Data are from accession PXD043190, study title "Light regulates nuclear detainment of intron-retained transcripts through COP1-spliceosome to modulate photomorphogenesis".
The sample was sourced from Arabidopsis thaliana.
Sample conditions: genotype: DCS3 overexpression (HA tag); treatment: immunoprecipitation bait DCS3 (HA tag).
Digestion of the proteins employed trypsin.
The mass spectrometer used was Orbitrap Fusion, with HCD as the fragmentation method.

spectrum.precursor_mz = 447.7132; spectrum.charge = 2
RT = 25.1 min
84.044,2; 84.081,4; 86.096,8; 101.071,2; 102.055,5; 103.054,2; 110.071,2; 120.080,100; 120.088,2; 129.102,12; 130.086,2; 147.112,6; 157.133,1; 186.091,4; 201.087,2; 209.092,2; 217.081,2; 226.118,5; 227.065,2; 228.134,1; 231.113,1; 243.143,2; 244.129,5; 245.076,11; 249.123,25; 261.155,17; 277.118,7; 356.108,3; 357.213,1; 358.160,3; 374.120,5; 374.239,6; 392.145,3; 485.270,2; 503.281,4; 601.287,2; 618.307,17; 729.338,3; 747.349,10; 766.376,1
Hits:
  FEDEINK: 0.99
Calculated monoisotopic mass: 893.4131 Da | Precursor error: -1.4 ppm | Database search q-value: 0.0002 | Taxon: Arabidopsis thaliana
Identified fragments:
147.112	y1 +K
261.155	y2 +N
374.239	y3 +I
503.281	y4 +E
618.307	y5 +D
747.349	y6 +E
277.118	b2 +FE
392.145	b3 +D
129.102	y1-H2O
130.086	y1-NH3
243.143	y2-H2O
244.129	y2-NH3
357.213	y3-NH3
485.270	y4-H2O
601.287	y5-NH3
729.338	y6-H2O
249.123	a2
217.081	internal-ED-CO
227.065	internal-ED-H2O
228.134	internal-IN
245.076	internal-ED
356.108	internal-EDE-H2O
358.160	internal-DEI
374.120	internal-EDE
84.044	immonium E-H2O
84.081	immonium K-NH3
86.096	immonium L/I
102.055	immonium E
120.080	immonium F